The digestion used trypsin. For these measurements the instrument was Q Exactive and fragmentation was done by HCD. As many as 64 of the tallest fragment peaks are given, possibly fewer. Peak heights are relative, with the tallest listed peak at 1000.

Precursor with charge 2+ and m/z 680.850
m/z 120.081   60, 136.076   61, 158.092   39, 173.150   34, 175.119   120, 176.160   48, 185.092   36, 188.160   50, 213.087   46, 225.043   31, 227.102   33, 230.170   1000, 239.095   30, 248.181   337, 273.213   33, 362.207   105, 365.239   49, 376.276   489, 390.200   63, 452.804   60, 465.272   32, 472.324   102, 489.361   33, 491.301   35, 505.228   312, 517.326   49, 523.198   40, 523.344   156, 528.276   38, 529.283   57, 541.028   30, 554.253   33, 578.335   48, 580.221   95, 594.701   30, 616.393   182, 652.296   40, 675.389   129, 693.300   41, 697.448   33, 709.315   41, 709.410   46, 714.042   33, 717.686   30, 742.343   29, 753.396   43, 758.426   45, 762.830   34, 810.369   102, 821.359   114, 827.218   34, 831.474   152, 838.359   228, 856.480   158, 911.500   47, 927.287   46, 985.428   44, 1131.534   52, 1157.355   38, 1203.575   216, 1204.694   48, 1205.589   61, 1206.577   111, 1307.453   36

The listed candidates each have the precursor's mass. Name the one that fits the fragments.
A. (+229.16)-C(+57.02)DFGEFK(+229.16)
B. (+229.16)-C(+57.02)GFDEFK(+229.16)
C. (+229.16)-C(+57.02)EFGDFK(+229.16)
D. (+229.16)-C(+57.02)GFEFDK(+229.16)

Best fit: A
The b and y ion matches total 10 for A, 6 for B, 5 for C and 4 for D.

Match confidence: 0.99
Fragment matches: y1 376.276, y2 523.344, y4 709.410, y5 856.480, b1 390.200, b2 505.228, b3 652.296, b4 709.315, b5 838.359, b6 985.428, a1 362.207, a5 810.369, imm. F 120.081, whole tag 230.170